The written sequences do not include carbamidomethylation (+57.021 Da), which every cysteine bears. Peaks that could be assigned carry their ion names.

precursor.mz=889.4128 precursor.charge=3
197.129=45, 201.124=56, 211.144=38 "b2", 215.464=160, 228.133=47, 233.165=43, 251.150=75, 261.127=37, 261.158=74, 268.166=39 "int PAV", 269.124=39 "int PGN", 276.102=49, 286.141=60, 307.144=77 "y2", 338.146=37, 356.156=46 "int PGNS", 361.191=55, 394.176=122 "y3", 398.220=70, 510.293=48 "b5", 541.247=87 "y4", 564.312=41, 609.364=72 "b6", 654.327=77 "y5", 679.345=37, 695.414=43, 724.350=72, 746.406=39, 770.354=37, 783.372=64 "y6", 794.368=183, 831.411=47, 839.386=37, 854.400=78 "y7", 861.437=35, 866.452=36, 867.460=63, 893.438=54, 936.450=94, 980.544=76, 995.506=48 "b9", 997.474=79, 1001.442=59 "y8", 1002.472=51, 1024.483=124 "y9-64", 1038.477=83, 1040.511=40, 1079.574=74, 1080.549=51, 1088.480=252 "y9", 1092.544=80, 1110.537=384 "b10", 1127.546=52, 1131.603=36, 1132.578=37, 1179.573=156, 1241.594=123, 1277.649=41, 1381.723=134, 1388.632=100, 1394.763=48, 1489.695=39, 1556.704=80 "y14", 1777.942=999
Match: LPAVEVQEEDPGNSLSM[Oxidation]AELFSCK
Chance of being right: 99%
Alternatives: n/a
PTMs: oxidation on M17 | Formula: C113H180N28O42S2 | Precursor mass error: -3.2 ppm | Intensity explained: 31% | Bonds covered: 13 of 23 | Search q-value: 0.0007 | Source protein: Peroxiredoxin-5 (prdx5, Q502C8) | Residues: 9-32 | Protein's organism: Danio rerio | Measured neutral mass: 2665.217 Da

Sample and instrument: Sample species: Danio rerio. Recorded for this sample: material: regenerating mandible tissue. Digested with trypsin. Recorded on Q Exactive HF. Note that fragments of known charge are reported as if singly charged.